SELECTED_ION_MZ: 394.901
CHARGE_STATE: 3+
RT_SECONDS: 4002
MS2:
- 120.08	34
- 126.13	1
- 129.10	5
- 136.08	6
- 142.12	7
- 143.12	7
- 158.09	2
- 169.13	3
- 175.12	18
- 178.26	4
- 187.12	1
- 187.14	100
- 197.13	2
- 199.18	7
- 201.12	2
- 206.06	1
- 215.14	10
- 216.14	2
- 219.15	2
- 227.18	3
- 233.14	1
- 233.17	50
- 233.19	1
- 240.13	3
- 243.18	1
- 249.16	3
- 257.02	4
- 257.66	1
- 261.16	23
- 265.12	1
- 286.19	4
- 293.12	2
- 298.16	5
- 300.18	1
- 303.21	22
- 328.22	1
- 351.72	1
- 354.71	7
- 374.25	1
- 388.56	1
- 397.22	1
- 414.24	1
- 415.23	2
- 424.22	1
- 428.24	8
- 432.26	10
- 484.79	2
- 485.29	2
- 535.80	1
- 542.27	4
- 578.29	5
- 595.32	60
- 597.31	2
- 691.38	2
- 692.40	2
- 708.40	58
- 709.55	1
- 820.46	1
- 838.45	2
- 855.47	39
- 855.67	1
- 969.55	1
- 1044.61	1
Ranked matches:
1. TIIFIYEKR 99%
Chemical formula: C57H91N13O14; Explained intensity: 88%; Bonds covered: 7 of 8; Protein: Basigin (BSG, P35613); Position in protein: 340-348; Taxon: Homo sapiens; Measured neutral mass: 1181.681 Da
What each peak is: 187.14 (a2) | 595.32 (y4) | 708.40 (y5) | 233.17 (internal IF-CO) | 855.47 (y6) | 120.08 (immonium F) | 261.16 (internal IF) | 303.21 (y2) | 175.12 (y1) | 432.26 (y3) | 215.14 (b2) | 428.24 (y6++) | 199.18 (internal II-CO) | 354.71 (y5++) | 136.08 (immonium Y) | 298.16 (y4++) | 578.29 (y4-NH3) | 286.19 (y2-NH3) | 227.18 (internal II) | 691.38 (y5-NH3) | 415.23 (y3-NH3) | 838.45 (y6-NH3) | 485.29 (y7++ 13C) | 197.13 (b2-H2O) | 293.12 (internal YE) | 484.79 (y7++) | 216.14 (b2 13C) | 158.09 (y1-NH3) | 414.24 (y3-H2O) | 374.25 (internal IIF) | 424.22 (internal FIY) | 265.12 (internal YE-CO) | 328.22 (b3)

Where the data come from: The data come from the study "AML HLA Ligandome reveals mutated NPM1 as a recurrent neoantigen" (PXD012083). The analysed material came from Homo sapiens. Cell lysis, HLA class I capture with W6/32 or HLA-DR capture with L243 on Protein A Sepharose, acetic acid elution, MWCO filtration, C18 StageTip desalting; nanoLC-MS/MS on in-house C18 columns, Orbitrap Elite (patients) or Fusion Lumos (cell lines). Sample details: clinical group: acute myeloid leukemia; extract: HLA-bound peptides (immunoprecipitation). Keep in mind that nobody digested this sample with a protease before measuring it. How were the ions fragmented? By HCD.